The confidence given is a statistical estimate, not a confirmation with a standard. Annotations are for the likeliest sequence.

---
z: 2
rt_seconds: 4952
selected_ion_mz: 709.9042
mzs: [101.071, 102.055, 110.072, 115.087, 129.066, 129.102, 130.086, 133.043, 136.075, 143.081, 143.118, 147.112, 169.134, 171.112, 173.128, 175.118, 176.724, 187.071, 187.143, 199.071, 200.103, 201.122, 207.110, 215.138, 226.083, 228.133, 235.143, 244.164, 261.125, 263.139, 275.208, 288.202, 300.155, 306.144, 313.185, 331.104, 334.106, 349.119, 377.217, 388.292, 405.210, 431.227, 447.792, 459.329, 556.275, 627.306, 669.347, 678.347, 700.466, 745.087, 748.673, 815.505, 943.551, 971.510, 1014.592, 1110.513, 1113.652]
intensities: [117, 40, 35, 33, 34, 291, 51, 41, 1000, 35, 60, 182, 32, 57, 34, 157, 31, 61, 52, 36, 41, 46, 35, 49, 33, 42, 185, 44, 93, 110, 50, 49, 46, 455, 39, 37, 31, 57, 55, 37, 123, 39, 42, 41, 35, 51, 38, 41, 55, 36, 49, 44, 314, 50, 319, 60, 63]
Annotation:
- y1, 147.112
- y2, 275.208
- y3, 388.292
- y4, 459.329
- y6, 700.466
- y7, 815.505
- y9, 943.551
- y10, 1014.592
- y11, 1113.652
- b2, 143.081
- b3, 306.144
- b4, 405.210
- y1-H2O, 129.102
- y1-NH3, 130.086
- a2, 115.087
- a4, 377.217
- int(AG), 129.066
- int(VA-CO), 143.118
- int(VA), 171.112
- int(AD), 187.071
- int(QA), 200.103
- int(VAG), 228.133
- int(YV-CO), 235.143
- int(YV), 263.139
- int(ADL), 300.155
- int(LQA), 313.185
- immonium Q, 101.071
- immonium Y, 136.075
Proposed sequence: AAYVAGADLQALKK
Assignment confidence: 99%
PTMs: none
Theoretical neutral mass: 1417.7929 Da
Explained intensity: 74%
Backbone bonds with an ion: 10 of 13
Measured neutral mass: 1417.794 Da
Order not fixed by the main ion series: G6-A7, L9-Q10

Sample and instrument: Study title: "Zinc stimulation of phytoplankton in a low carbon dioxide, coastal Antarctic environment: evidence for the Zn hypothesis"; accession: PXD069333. The sample: organism: marine phytoplankton community (marine metagenome); material: seawater particulate biomass on GFF filter; setting: coastal Antarctic surface ocean, shipboard incubation; treatment: zinc. Digested with trypsin. Source instrument: Orbitrap Fusion.